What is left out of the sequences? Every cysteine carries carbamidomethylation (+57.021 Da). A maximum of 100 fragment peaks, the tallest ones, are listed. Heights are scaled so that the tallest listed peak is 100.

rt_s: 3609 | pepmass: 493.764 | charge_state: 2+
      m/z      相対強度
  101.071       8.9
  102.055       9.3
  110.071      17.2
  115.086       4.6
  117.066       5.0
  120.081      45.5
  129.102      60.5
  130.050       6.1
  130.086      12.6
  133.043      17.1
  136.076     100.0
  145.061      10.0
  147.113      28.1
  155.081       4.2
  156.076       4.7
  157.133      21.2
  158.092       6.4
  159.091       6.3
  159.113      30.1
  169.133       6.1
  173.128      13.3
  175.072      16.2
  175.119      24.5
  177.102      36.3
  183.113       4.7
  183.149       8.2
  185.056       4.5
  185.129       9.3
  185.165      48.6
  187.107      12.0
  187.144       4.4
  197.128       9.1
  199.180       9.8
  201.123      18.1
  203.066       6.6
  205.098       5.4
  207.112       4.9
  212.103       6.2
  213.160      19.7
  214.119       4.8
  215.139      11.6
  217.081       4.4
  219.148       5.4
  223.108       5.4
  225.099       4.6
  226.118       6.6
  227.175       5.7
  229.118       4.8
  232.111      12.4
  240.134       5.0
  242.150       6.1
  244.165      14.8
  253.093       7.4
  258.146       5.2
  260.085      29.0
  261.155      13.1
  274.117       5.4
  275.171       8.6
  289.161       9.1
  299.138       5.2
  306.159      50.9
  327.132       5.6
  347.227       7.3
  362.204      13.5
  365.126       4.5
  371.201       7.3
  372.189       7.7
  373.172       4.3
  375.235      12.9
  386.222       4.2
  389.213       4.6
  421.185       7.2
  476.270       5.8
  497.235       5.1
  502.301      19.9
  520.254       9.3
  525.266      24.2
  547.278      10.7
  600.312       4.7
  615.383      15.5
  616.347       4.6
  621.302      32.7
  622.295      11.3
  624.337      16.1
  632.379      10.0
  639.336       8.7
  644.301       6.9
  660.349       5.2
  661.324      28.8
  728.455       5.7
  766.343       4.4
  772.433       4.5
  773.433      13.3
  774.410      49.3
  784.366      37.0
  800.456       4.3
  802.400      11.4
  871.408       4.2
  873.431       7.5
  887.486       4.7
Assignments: 147.113 y1+ +K | 347.227 y3+ +TV | 476.270 y4+ +E | 639.336 y5+ +Y | 802.400 y6+ +Y | 873.431 y7+ +A | 185.129 b2+ +LA | 129.102 y1-H2O+ | 130.086 y1-NH3+ | 622.295 b5-H2O+ | 157.133 a2+ | 102.055 immonium E | 136.076 immonium Y
Best hit: LAYYETVK 99%
Elemental formula: C47H71N9O14 | Theoretical neutral mass: 985.5120 Da | Explained intensity: 22% | Residues whose order the peaks leave open: T6-V7

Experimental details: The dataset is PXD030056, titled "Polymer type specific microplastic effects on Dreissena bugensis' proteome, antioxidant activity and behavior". The sample analysed here came from Dreissena rostriformis bugensis. Sample conditions: material: digestive gland. The sample was digested using trypsin. Mass spectrometer: Q Exactive HF-X.